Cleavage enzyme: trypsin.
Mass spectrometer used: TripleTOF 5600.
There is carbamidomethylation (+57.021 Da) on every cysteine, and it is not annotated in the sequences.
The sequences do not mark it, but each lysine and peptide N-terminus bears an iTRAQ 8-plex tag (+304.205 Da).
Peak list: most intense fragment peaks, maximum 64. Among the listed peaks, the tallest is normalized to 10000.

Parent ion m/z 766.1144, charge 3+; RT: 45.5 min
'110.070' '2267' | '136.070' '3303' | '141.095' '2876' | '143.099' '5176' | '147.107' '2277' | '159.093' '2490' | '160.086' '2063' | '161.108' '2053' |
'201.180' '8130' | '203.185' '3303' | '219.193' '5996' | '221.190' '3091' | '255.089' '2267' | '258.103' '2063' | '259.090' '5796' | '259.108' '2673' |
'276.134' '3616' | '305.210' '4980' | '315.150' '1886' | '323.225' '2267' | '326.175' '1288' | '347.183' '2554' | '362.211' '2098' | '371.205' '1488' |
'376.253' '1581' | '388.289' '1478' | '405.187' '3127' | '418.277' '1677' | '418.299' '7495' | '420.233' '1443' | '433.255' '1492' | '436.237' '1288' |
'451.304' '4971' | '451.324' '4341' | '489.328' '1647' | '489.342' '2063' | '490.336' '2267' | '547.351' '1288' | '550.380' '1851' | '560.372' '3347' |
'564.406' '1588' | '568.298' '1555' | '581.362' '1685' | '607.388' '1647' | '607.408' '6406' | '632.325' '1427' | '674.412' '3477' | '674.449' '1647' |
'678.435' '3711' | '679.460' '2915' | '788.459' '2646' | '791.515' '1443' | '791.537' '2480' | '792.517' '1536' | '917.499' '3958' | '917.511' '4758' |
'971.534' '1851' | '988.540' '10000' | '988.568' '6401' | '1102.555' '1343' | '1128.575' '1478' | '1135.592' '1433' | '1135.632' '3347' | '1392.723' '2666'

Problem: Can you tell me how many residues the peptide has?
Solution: Residues: 16.

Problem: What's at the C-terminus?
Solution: Lysine, i.e. K.

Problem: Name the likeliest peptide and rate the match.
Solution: LAANNEAFQEIIAGVK (prob. 0.99)

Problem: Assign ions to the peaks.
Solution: 451.32 [y1+], 550.38 [y2+], 607.41 [y3+], 678.44 [y4+], 791.54 [y5+], 581.36 [y8++], 418.30 [b1+], 489.33 [b2+], 560.37 [b3+], 674.41 [b4+], 788.46 [b5+], 917.50 [b6+], 988.54 [b7+], 1135.59 [b8+], 1392.72 [b10+], 305.21 [whole tag]